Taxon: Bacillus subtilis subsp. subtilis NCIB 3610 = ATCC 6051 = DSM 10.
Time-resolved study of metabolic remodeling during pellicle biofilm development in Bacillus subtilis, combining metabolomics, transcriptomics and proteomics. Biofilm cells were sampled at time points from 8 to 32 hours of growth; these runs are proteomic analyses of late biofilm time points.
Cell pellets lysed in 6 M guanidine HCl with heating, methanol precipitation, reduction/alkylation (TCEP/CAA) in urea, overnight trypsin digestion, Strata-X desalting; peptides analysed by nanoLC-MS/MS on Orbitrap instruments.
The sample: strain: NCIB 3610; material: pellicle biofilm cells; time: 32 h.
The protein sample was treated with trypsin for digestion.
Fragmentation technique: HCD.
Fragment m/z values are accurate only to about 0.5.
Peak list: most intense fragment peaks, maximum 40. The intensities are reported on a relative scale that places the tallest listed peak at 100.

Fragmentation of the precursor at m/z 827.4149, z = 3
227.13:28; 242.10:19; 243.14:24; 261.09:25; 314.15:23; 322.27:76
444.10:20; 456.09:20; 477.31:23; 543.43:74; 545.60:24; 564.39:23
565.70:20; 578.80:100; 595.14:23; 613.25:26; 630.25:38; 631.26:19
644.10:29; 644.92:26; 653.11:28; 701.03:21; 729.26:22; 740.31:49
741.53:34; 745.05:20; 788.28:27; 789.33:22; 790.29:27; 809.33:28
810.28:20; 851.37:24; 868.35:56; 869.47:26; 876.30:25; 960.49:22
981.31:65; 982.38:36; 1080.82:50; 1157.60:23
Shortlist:
1) EVNRNPLFDAMLVLQSSEDFR, very strong
PTMs: none; Cleavages seen: 10 of 20; Neutral mass: 2479.223 Da; Order not fixed by the main ion series: E1-N5, P6-D9, S17-D19, F20-R21
Assigned peaks:
  322.27 y2
  543.43 b9++
  578.80 b10++
  595.14 b5-H2O
  613.25 b5
  644.10 b11++
  653.11 y5
  701.03 b12++
  740.31 y6
  851.37 y7-NH3
  868.35 y7
  869.47 y7 iso1
  981.31 y8
  982.38 y8 iso1
  1080.82 y9